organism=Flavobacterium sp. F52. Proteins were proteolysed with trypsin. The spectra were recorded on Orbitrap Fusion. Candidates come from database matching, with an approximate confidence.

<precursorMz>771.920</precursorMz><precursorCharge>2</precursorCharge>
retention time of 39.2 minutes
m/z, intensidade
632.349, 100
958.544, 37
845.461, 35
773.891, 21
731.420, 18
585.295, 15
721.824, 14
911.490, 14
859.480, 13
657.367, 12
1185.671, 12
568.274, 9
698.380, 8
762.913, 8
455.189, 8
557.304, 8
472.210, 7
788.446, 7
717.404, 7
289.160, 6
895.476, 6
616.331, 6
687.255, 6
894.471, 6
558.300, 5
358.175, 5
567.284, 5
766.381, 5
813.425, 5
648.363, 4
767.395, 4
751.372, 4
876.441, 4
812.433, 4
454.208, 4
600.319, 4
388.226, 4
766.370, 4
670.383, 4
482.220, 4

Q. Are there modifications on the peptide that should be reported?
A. No, none to report.

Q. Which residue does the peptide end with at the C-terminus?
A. R, that is, arginine.

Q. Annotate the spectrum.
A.
- 289.160: y2
- 388.226: y3
- 632.349: y5
- 731.420: y6
- 845.461: y7
- 958.544: y8
- 1185.671: y11
- 657.367: y12^2
- 358.175: b4
- 472.210: b6
- 585.295: b7
- 698.380: b8
- 812.433: b9
- 911.490: b10
- 454.208: b6-H2O
- 455.189: b6-NH3
- 567.284: b7-H2O
- 568.274: b7-NH3
- 894.471: b10-NH3
- 557.304: a7
- 670.383: a8
- 762.913: p-H2O^2
- 895.476: b10-NH3 M+1

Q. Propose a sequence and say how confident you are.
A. TGAQGGILNVPFVNR (confidence 99%)

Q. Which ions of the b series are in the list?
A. b4, b6, b7, b8, b9 and b10.

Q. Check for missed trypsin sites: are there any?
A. Count: 0.

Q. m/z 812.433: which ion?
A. m/z 812.433: b9, the first 9 residues (TGAQGGILN), charge 1+.

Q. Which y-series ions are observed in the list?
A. y2, y3, y5, y6, y7, y8, y11 and y12.